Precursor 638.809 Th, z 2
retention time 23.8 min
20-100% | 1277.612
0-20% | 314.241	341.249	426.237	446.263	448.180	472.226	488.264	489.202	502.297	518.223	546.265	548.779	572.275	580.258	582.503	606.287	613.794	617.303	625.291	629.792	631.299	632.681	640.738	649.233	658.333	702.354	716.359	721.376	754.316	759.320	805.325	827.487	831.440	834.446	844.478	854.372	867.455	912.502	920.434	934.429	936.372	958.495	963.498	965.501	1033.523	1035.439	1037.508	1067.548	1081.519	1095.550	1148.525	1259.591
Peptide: KLVMEDIEHY (confidence 99%)
Calculated monoisotopic mass: 1275.6169 Da
Explained intensity: 24%
Bond coverage: 8 of 9
Protein: Septin-type G domain-containing protein (PDIGIT_LOCUS3122, A0A9W4U9E9)
Order taken from the database: E5-D6
Fragment matches: b3 (341.249), y3 (448.180), int MEDI (489.202), y8²⁺ (518.223), b6 (716.359), y6 (805.325), y7 (936.372), b8 (958.495), y8 (1035.439), a9 (1067.548), b9 (1095.550), y9 (1148.525)

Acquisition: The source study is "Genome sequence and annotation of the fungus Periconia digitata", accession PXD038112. Taxon: Periconia digitata. The sample: strain: Y3 (CNCM I-4278); material: mycelium. Protease used: trypsin. Run on timsTOF Pro.